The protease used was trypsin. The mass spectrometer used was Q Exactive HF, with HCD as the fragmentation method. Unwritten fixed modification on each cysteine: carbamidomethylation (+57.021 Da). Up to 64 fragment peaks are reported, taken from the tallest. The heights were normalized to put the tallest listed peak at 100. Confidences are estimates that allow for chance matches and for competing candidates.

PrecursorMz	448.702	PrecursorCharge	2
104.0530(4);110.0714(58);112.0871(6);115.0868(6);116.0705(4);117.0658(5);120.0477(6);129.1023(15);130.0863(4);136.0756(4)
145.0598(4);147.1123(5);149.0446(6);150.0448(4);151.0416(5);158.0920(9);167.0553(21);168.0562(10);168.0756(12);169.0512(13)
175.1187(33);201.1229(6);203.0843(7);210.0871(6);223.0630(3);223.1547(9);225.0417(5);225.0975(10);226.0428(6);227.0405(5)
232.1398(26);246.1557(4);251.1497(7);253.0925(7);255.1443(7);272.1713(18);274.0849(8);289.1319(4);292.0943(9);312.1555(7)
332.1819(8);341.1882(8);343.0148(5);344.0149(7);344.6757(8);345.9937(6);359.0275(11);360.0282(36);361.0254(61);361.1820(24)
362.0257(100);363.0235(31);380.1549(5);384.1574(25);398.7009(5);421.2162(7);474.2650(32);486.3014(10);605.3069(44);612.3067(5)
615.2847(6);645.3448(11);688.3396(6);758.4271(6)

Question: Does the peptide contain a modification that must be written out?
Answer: Yes, the peptide carries oxidation on M3.

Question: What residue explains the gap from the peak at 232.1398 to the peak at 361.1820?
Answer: gap=129.0422; residue=glutamate (E); residue mass=129.0426

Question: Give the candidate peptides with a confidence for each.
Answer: GSM[+15.9949]MIEGR
Reliability: near certain

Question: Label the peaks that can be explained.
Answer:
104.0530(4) [immonium M];110.0714(58) [none];112.0871(6) [immonium R-NH3];115.0868(6) [none];116.0705(4) [none];117.0658(5) [a2+];120.0477(6) [none];129.1023(15) [none];130.0863(4) [none];136.0756(4) [none]
145.0598(4) [b2+];147.1123(5) [none];149.0446(6) [none];150.0448(4) [none];151.0416(5) [none];158.0920(9) [y1-NH3+];167.0553(21) [none];168.0562(10) [none];168.0756(12) [none];169.0512(13) [none]
175.1187(33) [y1+];201.1229(6) [none];203.0843(7) [none];210.0871(6) [none];223.0630(3) [none];223.1547(9) [none];225.0417(5) [none];225.0975(10) [none];226.0428(6) [none];227.0405(5) [none]
232.1398(26) [y2+];246.1557(4) [none];251.1497(7) [none];253.0925(7) [none];255.1443(7) [none];272.1713(18) [none];274.0849(8) [b3-H2O+];289.1319(4) [none];292.0943(9) [b3+];312.1555(7) [none]
332.1819(8) [none];341.1882(8) [none];343.0148(5) [none];344.0149(7) [none];344.6757(8) [none];345.9937(6) [none];359.0275(11) [none];360.0282(36) [none];361.0254(61) [none];361.1820(24) [y3+]
362.0257(100) [none];363.0235(31) [none];380.1549(5) [none];384.1574(25) [none];398.7009(5) [none];421.2162(7) [none];474.2650(32) [y4+];486.3014(10) [none];605.3069(44) [y5+];612.3067(5) [none]
615.2847(6) [none];645.3448(11) [none];688.3396(6) [y6-CH4SO+];758.4271(6) [none]

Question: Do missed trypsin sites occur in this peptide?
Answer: None were missed.